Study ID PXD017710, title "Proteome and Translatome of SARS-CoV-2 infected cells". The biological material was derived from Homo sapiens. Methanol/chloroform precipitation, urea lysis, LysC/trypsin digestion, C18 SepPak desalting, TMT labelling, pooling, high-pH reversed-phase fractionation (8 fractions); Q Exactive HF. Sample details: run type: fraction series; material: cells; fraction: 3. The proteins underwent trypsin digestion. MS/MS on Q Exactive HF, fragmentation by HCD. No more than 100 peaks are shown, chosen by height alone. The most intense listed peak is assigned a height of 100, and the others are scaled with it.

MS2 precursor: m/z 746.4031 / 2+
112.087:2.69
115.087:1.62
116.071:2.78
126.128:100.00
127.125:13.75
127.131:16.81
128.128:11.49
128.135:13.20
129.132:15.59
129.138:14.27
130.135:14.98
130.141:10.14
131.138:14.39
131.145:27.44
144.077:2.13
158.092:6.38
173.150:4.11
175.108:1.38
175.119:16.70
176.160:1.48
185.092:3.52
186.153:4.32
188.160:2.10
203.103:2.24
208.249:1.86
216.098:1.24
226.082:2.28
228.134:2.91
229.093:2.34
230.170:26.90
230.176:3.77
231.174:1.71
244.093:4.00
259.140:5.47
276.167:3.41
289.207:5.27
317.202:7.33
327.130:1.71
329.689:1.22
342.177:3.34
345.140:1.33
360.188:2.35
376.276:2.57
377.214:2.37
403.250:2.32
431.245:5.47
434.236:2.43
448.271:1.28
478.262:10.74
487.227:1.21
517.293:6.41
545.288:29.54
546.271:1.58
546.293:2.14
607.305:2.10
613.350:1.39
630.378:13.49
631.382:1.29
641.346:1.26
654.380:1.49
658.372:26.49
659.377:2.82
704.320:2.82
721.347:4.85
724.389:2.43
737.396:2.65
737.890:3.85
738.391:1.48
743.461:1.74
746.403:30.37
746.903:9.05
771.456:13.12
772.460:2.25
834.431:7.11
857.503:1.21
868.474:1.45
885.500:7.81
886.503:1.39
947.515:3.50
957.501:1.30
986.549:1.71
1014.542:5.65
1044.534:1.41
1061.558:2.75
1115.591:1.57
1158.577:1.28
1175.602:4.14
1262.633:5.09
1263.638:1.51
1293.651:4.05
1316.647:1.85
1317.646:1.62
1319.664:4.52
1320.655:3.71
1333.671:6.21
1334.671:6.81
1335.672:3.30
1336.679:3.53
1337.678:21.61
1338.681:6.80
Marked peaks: 126.128 tag reporter, 746.403 parent++, 545.288 b3, 131.145 tag reporter, 230.170 tag ion, 658.372 b4, 127.131 tag reporter, 175.119 y1, 129.132 tag reporter, 130.135 tag reporter, 131.138 tag reporter, 129.138 tag reporter, 127.125 tag reporter, 630.378 a4, 128.135 tag reporter, 771.456 b5, 128.128 tag reporter, 478.262 y4, 130.141 tag reporter, 746.903 parent++ isotope, 885.500 b6, 317.202 b1, 834.431 y7, 517.293 a3, 158.092 y1-NH3, 1014.542 b7, 431.245 b2, 259.140 y2-NH3, 289.207 a1, 721.347 y6, 1175.602 y10, 244.093 int. NE, 737.890 parent-NH3++, 185.092 int. TT-H2O, 947.515 y8, 276.167 y2, 342.177 int. NNI, 228.134 int. NI, 659.377 b4 isotope, 704.320 y6-NH3, 1061.558 y9, 112.087 imm. R-NH3, 737.396 parent-H2O++, 377.214 y3, 360.188 y3-NH3, 229.093 int. NN, 403.250 a2, 226.082 int. NE-H2O, 772.460 b5 isotope, 203.103 int. TT, 546.293 b3 isotope, 607.305 y5, 743.461 a5, 986.549 a7, 231.174 tag ion isotope, 327.130 int. NET-H2O, 1115.591 b8, 738.391 parent-NH3++ isotope, 868.474 b6-NH3, 1044.534 y9-NH3, 886.503 b6 isotope, 175.108 int. TT-CO, 345.140 int. NET, 631.382 a4 isotope, 1158.577 y10-NH3, 641.346 b4-NH3, 216.098 int. NE-CO, 857.503 a6
Sequence: [TMT6plex]-SNNIINETTTR
Probability: 0.99
Runners-up: none close
Error: +1.7 ppm; Cleavages seen: 10 of 10; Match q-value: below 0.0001; Protein match: Structural maintenance of chromosomes protein 4 (SMC4, Q9NTJ3); Location: 435-445